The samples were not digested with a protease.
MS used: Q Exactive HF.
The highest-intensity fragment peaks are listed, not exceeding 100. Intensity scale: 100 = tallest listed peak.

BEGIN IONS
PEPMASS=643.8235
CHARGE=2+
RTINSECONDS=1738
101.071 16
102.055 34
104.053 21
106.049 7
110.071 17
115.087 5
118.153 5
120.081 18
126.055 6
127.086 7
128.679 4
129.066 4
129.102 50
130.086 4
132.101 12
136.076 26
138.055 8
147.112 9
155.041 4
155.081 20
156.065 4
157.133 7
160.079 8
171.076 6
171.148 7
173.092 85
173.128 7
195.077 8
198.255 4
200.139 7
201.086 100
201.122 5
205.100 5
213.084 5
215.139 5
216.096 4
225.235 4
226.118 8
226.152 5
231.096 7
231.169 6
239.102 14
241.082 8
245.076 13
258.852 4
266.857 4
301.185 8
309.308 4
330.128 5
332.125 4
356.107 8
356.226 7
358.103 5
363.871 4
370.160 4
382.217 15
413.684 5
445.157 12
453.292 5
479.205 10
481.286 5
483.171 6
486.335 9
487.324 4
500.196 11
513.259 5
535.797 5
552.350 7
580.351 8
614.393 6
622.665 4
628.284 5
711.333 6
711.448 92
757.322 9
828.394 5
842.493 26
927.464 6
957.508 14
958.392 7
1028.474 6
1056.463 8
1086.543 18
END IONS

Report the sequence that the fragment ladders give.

Precursor at m/z 643.8235 and 2+, hence neutral mass 1285.632 Da.

y ladder from the C-terminus, baseline water + proton = 19.018:
y1 132.101: +113.083 = L/I
y2 231.169: +99.068 = V
y4 486.335: +255.166 = maybe R + V; order not shown
y5 614.393: +128.058 = Q
y6 711.448: +97.055 = P
y7 842.493: +131.045 = M
y8 957.508: +115.015 = D
y9 1086.543: +129.035 = E
Gap between the last y ion and the whole peptide (MH+): 200.10 = maybe A + E, or L/I + S, or T + V; order not shown

From the N-terminus, the b series, with one proton (1.007) as its origin:
b2 201.086: +200.079 = maybe A + E, or C + P; order not shown
b3 330.128: +129.042 = E
b4 445.157: +115.029 = D
b ion 1056.463: +611.306 = a stretch of undetermined residues
Going from the last b ion to the whole peptide (MH+ minus water): 212.17 = maybe L/I + V; order not shown

Together the steps give [200.079 Da]EDMPQ[255.166 Da]VL, with each open stretch written as its mass. Read L as L or I.

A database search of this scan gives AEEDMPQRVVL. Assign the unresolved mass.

200.079: AE, 200.080 by calculation
255.166: RV, 255.170 by calculation
Total: 1285.634 Da calculated, 1285.632 Da from the precursor.

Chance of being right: 99%
Annotation: 132.101 is y1, 231.169 is y2, 486.335 is y4, 614.393 is y5, 711.448 is y6, 356.226 is y6^2+, 842.493 is y7, 957.508 is y8, 1086.543 is y9, 201.086 is b2, 330.128 is b3, 445.157 is b4, 479.205 is b8^2+, 1056.463 is b9, 173.092 is a2, 1028.474 is a9, 226.118 is int. PQ, 245.076 is int. ED, 382.217 is int. PQR, 481.286 is int. PQRV, 513.259 is int. MPQR, 580.351 is int. PQRVV, 101.071 is immonium Q, 102.055 is immonium E, 104.053 is immonium M